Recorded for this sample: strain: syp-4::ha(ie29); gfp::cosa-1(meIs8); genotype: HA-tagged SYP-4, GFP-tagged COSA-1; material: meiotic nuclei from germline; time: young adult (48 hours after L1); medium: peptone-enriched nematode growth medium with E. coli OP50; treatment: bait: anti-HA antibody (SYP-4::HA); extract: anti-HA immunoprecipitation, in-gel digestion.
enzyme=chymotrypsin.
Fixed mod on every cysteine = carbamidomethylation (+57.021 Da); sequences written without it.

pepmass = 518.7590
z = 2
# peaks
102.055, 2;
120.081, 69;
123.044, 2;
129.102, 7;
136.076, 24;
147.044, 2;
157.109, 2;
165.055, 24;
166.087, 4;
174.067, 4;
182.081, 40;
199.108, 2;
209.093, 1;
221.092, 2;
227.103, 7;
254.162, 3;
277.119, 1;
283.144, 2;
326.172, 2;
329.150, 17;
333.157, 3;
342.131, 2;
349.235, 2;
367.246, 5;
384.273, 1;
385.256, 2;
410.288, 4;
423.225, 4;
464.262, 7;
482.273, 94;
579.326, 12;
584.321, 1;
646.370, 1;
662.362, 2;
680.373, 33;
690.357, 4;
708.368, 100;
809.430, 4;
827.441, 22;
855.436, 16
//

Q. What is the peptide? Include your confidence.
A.
1) RPLDPEFY (very strong, 99%)

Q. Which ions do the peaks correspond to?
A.
- imm E, 102.055
- imm F, 120.081
- imm Y, 136.076
- y(1), 182.081
- PE-CO internal, 199.108
- PE-H2O internal, 209.093
- PE internal, 227.103
- b(2), 254.162
- EF internal, 277.119
- PLD internal, 326.172
- y(2), 329.150
- DPE internal, 342.131
- b(3)-H2O, 349.235
- b(3), 367.246
- PLDP internal, 423.225
- b(4)-H2O, 464.262
- b(4), 482.273
- b(5), 579.326
- a(6), 680.373
- b(6)-H2O, 690.357
- b(6), 708.368
- a(7), 827.441
- b(7), 855.436

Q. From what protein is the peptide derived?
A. Serine/threonine-protein phosphatase Pgam5, mitochondrial (pgam-5, Q09422), residues 186 to 193.

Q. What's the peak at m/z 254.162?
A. The peak at m/z 254.162 is b(2): the first 2 residues (RP), charge 1+.